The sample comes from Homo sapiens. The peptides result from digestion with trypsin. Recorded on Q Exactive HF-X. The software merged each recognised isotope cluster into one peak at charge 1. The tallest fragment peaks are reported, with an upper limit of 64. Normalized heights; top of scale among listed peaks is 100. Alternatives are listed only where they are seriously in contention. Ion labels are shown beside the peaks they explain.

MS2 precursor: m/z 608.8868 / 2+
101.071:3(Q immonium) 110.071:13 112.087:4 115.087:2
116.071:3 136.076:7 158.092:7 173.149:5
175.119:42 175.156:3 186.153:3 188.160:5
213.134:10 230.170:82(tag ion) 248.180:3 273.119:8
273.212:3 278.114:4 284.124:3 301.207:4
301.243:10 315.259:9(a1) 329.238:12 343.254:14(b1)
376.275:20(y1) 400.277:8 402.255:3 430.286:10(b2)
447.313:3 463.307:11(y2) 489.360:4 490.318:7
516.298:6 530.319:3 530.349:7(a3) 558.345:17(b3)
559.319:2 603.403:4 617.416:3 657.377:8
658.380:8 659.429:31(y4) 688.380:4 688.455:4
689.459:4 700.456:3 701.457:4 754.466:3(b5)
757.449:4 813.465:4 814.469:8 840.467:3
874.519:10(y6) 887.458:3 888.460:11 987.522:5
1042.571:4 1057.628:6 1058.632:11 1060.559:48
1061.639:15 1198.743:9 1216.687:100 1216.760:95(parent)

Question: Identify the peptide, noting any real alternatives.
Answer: [TMT6plex]-LSQPVSK[TMT6plex]
Match confidence: good, 90%

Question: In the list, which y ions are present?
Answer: y1, y2, y4 and y6.

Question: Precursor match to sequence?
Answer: The theoretical m/z is 608.8869, which gives an error of -0.2 ppm.